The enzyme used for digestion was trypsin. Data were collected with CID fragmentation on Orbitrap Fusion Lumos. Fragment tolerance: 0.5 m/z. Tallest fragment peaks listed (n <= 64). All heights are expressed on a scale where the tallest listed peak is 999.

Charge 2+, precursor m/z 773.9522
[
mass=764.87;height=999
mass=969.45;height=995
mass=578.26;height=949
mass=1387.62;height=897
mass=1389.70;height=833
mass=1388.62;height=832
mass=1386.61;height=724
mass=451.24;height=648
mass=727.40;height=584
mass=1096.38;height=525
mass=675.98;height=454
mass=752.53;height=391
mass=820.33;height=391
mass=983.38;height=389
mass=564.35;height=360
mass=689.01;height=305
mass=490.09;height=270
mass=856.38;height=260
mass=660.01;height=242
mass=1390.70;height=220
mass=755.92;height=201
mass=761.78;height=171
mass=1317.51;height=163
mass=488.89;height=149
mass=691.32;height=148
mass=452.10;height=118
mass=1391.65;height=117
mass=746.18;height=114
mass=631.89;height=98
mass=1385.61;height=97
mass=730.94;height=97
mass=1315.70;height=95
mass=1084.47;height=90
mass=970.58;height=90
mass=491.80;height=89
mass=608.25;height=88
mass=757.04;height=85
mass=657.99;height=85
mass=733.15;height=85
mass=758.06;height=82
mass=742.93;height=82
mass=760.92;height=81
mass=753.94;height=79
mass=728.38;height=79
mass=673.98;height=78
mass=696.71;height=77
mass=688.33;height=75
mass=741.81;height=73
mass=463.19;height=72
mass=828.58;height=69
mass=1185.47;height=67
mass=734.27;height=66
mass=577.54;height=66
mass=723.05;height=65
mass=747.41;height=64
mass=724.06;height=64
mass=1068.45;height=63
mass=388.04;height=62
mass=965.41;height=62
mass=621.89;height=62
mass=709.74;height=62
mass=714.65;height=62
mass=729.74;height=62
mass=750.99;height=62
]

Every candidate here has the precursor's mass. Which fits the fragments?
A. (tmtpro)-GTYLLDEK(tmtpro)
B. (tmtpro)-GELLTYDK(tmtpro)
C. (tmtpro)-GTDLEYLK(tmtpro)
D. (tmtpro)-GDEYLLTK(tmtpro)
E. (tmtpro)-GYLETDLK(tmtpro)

C

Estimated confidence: firm
Fragment ions: 451.24 -> y1; 452.10 -> y1 isotope; 463.19 -> b2; 564.35 -> y2; 578.26 -> b3; 691.32 -> b4; 727.40 -> y3; 728.38 -> y3 isotope; 764.87 -> precursor-H2O++; 820.33 -> b5; 856.38 -> y4; 965.41 -> b6-H2O; 969.45 -> y5; 970.58 -> y5 isotope; 983.38 -> b6; 1068.45 -> a7; 1084.47 -> y6; 1096.38 -> b7; 1185.47 -> y7